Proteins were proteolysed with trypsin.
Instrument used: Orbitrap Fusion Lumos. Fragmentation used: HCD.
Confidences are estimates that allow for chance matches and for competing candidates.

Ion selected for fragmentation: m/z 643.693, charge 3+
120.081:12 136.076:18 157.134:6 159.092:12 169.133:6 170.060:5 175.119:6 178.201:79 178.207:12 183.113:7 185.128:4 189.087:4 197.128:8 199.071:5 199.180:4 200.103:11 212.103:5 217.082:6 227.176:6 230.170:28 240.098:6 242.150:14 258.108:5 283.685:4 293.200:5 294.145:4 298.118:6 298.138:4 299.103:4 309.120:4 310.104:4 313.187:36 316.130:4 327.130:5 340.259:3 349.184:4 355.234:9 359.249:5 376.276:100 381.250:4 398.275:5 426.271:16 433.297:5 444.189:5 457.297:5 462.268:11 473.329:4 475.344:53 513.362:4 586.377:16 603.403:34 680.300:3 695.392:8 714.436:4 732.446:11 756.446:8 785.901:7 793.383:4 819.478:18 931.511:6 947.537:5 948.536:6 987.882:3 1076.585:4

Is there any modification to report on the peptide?
Yes, this peptide carries a TMT 6/10/11-plex tag on K14.

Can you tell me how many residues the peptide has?
It contains 14 residues.

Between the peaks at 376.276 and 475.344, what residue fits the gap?
The residue mass of valine (V) is 99.068, which matches the gap of 99.068.

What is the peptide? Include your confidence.
IAQLLQWEQSEQVK(tmt) (99%)

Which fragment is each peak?
- a2+, 157.13
- imm W, 159.09
- b2+, 185.13
- int SE-CO, 189.09
- int SE-H2O, 199.07
- int LL-CO, 199.18
- int AQ, 200.10
- int SE, 217.08
- int LL, 227.18
- tag ion, 230.17
- int EQ-H2O, 240.10
- int QL, 242.15
- int EQ, 258.11
- int WE-H2O, 298.12
- b3+, 313.19
- int WE, 316.13
- int QLL, 355.23
- y1-NH3+, 359.25
- y1+, 376.28
- a4+, 398.28
- b4+, 426.27
- int QWE, 444.19
- y2+, 475.34
- y3-NH3+, 586.38
- y3+, 603.40
- y4-H2O+, 714.44
- y4+, 732.45
- y5+, 819.48
- y6+, 947.54
- y6+ M+1, 948.54
- y7+, 1076.59

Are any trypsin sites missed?
No missed sites.

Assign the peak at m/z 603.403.
Peak at m/z 603.403, assigned y3+: the last 3 residues (QVK), charge 1+.

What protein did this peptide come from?
Apolipoprotein B-100 (Apob, E9Q414), residues 577 to 590.